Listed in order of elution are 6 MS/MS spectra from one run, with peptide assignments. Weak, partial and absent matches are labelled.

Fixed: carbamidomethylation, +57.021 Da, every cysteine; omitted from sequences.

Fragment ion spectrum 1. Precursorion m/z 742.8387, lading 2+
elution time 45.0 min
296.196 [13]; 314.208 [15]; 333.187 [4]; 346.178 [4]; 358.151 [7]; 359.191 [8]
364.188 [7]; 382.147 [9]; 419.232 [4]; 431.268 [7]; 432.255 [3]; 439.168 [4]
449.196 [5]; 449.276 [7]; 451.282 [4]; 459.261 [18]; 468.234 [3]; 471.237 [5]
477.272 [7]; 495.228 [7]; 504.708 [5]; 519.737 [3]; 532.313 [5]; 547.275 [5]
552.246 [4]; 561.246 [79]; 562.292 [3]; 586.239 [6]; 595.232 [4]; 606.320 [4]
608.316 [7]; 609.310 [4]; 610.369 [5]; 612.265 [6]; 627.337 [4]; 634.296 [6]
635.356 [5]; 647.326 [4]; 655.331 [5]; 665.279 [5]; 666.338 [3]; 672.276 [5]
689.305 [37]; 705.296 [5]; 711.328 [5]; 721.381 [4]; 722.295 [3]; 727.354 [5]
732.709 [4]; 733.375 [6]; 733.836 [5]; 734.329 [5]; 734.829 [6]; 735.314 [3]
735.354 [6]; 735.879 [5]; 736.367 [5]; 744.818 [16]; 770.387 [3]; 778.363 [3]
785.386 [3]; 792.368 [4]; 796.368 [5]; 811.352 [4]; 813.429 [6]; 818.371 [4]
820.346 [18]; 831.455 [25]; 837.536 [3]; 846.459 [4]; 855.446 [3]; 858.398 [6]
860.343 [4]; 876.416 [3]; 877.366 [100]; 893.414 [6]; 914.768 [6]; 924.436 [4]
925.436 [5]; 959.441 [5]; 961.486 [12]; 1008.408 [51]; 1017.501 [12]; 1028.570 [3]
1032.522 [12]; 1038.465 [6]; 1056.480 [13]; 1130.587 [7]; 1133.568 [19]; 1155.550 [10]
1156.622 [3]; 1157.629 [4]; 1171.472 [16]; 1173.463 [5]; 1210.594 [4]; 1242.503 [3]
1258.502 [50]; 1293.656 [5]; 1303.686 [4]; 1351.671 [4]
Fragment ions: 561.246 is y4, 689.305 is y5 +Q, 820.346 is y6 +M, 877.366 is y7 +G, 1008.408 is y8 +M, 504.708 is y8++, 1171.472 is y9 +Y, 586.239 is y9++, 1258.502 is y10 +S, 314.208 is b3 +IIS, 477.272 is b4 +Y, 608.316 is b5 +M, 796.368 is b7 +GM, 924.436 is b8 +Q, 672.276 is y5-NH3, 860.343 is y7-NH3, 296.196 is b3-H2O, 459.261 is b4-H2O, 647.326 is b6-H2O, 778.363 is b7-H2O, 449.276 is a4, 733.836 is prec-H2O++, 734.329 is prec-NH3++, 346.178 is internal ISY-H2O, 364.188 is internal ISY, 382.147 is internal SYM, 439.168 is internal SYMG, 495.228 is internal ISYM, 734.829 is prec-NH3++ iso1, 925.436 is b8 iso1
Putative peptide: IISYMGMQPCER [almost certain]
Order not shown by the fragments: P9-R12

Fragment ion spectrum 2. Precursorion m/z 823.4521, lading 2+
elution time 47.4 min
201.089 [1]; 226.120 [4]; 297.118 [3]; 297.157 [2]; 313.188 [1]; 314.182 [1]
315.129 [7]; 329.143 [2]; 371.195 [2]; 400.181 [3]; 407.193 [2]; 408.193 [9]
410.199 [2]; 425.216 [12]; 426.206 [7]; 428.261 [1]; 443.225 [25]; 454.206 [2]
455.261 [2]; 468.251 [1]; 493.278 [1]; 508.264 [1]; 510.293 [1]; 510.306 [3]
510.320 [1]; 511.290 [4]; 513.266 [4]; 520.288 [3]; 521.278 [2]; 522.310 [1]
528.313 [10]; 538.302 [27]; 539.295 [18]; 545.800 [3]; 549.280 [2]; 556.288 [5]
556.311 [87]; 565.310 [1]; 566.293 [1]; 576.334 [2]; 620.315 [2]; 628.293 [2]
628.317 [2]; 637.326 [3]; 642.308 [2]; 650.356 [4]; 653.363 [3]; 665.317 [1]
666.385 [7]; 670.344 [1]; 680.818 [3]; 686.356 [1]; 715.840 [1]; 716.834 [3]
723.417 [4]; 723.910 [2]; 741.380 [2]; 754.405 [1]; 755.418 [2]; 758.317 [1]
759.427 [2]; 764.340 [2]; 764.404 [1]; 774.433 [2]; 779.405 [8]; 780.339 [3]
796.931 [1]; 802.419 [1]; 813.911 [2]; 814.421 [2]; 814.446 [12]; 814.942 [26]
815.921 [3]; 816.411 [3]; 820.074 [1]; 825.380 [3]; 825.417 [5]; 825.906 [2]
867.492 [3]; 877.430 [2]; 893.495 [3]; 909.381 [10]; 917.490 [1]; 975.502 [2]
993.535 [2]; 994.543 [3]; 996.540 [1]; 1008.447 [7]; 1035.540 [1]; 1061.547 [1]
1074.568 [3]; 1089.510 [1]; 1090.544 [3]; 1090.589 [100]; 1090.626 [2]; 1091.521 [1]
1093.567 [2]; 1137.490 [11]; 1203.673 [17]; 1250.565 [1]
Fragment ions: 522.310 is y4, 650.356 is y5 +Q, 779.405 is y6 +E, 993.535 is y8 +TI, 1090.589 is y9 +P, 545.800 is y9++, 1203.673 is y10 +I, 666.385 is y11++ +K, 723.417 is y12++ +N, 201.089 is b2 +EA, 315.129 is b3 +N, 443.225 is b4 +K, 556.311 is b5 +I, 653.363 is b6 +P, 754.405 is b7 +T, 867.492 is b8 +I, 996.540 is b9 +E, 297.118 is b3-H2O, 425.216 is b4-H2O, 426.206 is b4-NH3, 538.302 is b5-H2O, 528.313 is a5, 814.446 is prec-H2O++, 814.942 is prec-NH3++, 314.182 is internal ANK, 371.195 is internal IEQ, 994.543 is y8 iso1
Putative peptide: EANKIPTIEQYAIR [almost certain]
Order not shown by the fragments: E1-A2, Y11-R14

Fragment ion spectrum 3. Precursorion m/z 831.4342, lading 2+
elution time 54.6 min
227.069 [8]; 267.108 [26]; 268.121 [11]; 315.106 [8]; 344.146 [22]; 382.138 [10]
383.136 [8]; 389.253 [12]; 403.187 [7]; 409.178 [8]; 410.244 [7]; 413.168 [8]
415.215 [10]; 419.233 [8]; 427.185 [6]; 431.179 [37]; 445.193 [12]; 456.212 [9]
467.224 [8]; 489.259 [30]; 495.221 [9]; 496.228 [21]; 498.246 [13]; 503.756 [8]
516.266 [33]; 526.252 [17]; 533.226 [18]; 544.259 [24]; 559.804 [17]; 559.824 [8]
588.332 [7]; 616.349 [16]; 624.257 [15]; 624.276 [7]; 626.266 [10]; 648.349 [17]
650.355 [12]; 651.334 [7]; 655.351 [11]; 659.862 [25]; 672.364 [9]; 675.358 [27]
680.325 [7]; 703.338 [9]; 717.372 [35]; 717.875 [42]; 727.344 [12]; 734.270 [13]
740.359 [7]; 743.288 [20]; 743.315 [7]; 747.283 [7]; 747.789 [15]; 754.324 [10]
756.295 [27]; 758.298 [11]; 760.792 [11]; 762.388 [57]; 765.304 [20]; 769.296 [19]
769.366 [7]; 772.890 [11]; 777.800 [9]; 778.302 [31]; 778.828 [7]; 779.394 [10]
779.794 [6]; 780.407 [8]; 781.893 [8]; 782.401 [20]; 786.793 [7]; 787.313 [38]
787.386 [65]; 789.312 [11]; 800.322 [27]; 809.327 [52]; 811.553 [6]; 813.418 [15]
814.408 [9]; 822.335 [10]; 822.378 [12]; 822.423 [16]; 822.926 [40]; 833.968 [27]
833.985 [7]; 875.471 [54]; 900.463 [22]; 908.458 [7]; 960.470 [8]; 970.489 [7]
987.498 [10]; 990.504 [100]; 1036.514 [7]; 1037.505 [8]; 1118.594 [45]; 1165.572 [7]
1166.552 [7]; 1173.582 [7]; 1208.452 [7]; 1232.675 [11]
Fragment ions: 489.259 is y3 +QWR, 588.332 is y4 +V, 675.358 is y5 +S, 762.388 is y6 +S, 875.471 is y7 +L, 990.504 is y8 +D, 1118.594 is y9 +K, 559.804 is y9++, 616.349 is y10++ +I, 659.862 is y11++ +S, 717.372 is y12++ +D, 781.893 is y13++ +E, 344.146 is b3 +VED, 431.179 is b4 +S, 544.259 is b5 +I, 672.364 is b6 +K, 787.386 is b7 +D, 900.463 is b8 +L, 987.498 is b9 +S, 1173.582 is b11 +SV, 651.334 is b12++ +Q, 772.890 is y13-H2O++, 413.168 is b4-H2O, 526.252 is b5-H2O, 769.366 is b7-H2O, 970.489 is b9-NH3, 516.266 is a5, 822.423 is prec-H2O++, 822.926 is prec-NH3++, 445.193 is internal EDSI, 717.875 is y12++ iso1
Putative peptide: VEDSIKDLSSVQWR [almost certain]
Order not shown by the fragments: W13-R14
Apparently also in the isolation window: HEDLEQQMMQTLR (2+), giving 267.108 is b2, 382.138 is b3, 389.253 is y3, 495.221 is b4, 648.349 is y5, 779.394 is y6

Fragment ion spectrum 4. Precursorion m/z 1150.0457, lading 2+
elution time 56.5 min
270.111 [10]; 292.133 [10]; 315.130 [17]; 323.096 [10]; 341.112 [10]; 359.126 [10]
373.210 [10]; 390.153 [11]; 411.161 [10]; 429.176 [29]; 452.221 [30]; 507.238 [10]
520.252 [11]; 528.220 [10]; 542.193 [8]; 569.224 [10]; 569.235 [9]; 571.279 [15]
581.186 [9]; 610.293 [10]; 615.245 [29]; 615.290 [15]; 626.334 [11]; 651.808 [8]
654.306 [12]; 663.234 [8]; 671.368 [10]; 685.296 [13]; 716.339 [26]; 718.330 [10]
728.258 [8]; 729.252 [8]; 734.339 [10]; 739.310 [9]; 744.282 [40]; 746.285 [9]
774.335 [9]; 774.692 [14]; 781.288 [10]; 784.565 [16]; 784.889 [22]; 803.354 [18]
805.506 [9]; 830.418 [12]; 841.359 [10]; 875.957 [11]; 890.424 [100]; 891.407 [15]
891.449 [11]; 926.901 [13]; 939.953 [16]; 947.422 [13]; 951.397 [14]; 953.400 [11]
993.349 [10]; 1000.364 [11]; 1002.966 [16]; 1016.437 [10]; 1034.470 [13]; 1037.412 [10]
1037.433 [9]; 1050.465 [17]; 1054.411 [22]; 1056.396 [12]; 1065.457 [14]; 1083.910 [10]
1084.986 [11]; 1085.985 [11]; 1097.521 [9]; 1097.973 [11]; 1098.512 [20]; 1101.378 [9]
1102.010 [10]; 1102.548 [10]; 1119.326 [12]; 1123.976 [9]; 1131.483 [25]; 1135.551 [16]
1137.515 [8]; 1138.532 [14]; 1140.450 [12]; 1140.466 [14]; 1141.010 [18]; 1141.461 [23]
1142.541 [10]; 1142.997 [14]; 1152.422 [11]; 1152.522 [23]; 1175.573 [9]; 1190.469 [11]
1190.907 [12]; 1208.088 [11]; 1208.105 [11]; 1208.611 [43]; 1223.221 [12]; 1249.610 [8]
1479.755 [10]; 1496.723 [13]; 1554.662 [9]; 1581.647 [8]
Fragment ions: 951.397 is y9, 1050.465 is y10 +V, 1496.723 is y14, 890.424 is y17++ +PDA, 292.133 is b3 +GAY, 803.354 is b8, 1249.610 is b12
Putative peptide: GAYIDPDAPVHIVTGSAGCNER [about even]
Apparently also in the isolation window: NNEAEGEFYLDDGQTYNYR (2+), giving 452.221 is y3, 615.290 is y4, 716.339 is y5, 744.282 is b7, 1016.437 is y8, 1054.411 is b9

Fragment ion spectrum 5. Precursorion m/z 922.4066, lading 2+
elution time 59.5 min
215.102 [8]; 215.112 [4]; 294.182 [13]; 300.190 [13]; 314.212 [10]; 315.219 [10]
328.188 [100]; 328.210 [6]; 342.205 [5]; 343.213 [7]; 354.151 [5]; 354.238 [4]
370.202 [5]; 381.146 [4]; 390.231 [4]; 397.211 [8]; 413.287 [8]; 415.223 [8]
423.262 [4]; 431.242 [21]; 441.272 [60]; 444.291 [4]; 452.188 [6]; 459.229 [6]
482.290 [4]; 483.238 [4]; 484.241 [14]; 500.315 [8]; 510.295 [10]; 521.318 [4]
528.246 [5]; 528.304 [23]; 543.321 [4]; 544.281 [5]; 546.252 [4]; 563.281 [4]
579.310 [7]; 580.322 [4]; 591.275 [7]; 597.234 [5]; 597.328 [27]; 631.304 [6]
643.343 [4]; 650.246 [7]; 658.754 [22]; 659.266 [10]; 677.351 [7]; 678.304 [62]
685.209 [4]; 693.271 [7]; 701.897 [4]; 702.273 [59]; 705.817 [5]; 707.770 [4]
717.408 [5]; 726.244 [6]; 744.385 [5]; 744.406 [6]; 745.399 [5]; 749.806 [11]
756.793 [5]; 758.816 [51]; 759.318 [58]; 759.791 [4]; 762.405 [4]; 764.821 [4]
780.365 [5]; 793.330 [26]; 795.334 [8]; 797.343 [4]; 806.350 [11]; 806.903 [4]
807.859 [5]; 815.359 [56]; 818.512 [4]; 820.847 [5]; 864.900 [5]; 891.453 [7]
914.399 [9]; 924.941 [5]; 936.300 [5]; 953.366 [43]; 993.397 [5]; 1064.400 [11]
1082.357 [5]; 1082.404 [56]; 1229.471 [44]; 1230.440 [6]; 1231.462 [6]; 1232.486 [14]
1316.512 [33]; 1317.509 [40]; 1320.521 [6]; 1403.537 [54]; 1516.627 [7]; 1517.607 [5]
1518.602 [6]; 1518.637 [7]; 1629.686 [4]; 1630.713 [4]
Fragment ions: 294.182 is y2 +FK, 431.242 is y3 +H, 591.275 is y4 +C, 678.304 is y5 +S, 793.330 is y6 +D, 953.366 is y7 +C, 1082.404 is y8 +E, 1229.471 is y9 +F, 1316.512 is y10 +S, 658.754 is y10++, 1403.537 is y11 +S, 702.273 is y11++, 1516.627 is y12 +L, 758.816 is y12++, 815.359 is y13++ +I, 864.900 is y14++ +V, 215.102 is b2 +DV, 328.188 is b3 +I, 441.272 is b4 +L, 528.304 is b5 +S, 762.405 is b7 +SF, 891.453 is b8 +E, 1064.400 is y8-H2O, 650.246 is y10-NH3++, 693.271 is y11-H2O++, 749.806 is y12-H2O++, 806.350 is y13-H2O++, 423.262 is b4-H2O, 510.295 is b5-H2O, 597.328 is b6-H2O, 744.385 is b7-H2O, 300.190 is a3, 759.318 is y12++ iso1, 1317.509 is y10 iso1
Putative peptide: DVILSSFECDSCHFK [almost certain]
Order not shown by the fragments: F14-K15

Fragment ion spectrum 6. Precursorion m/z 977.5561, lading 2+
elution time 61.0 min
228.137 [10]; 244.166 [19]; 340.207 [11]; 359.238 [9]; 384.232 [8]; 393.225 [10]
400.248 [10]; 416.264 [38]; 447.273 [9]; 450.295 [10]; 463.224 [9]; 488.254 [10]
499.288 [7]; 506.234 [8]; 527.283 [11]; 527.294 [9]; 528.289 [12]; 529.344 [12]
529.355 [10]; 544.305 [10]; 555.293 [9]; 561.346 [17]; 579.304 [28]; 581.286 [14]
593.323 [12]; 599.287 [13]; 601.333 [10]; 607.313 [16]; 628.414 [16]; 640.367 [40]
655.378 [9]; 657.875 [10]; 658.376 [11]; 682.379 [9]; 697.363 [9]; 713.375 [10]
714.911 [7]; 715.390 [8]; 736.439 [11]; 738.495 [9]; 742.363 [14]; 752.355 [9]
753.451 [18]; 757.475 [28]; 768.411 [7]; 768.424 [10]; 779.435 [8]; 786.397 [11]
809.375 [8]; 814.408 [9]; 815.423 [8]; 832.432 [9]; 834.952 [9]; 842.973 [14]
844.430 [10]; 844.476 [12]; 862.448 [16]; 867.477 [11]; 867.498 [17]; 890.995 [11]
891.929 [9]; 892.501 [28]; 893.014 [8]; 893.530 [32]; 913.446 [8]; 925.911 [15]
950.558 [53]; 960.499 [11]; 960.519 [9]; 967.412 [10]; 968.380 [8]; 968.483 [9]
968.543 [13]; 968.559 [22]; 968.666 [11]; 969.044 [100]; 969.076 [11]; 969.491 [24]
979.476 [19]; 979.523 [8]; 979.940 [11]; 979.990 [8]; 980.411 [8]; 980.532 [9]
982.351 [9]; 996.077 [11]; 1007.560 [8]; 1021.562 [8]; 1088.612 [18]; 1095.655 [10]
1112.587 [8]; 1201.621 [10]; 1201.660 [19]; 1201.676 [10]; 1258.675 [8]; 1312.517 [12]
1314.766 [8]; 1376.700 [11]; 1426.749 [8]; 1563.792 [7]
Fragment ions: 359.238 is y3 +LAR, 416.264 is y4 +G, 529.344 is y5 +L, 628.414 is y6 +V, 893.530 is y8 +HQ, 950.558 is y9 +G, 544.305 is y10++ +H, 1201.660 is y11 +N, 601.333 is y11++, 657.875 is y12++ +I, 842.973 is y15++ +QEL, 892.501 is y16++ +V, 527.283 is b5, 640.367 is b6 +L, 753.451 is b7 +I, 867.498 is b8 +N, 713.375 is b13++, 499.288 is a5, 968.543 is prec-H2O++, 969.044 is prec-NH3++, 658.376 is y12++ iso1
Putative peptide: AVVQELINHGHQVLGLAR [almost certain]
Order not shown by the fragments: A1-V2, Q4-E5, H11-Q12, L16-R18
Apparently also in the isolation window: GVHVWYTHLFPSDQLR (2+), giving 393.225 is b4, 579.304 is b5, 862.448 is y7, 1112.587 is y9, 1376.700 is y11

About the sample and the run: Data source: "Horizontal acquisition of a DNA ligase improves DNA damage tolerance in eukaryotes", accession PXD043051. Origin (species): Adineta vaga. The sample: material: whole animal soluble protein extract. Protease used: trypsin. Instrument for these spectra: timsTOF Pro.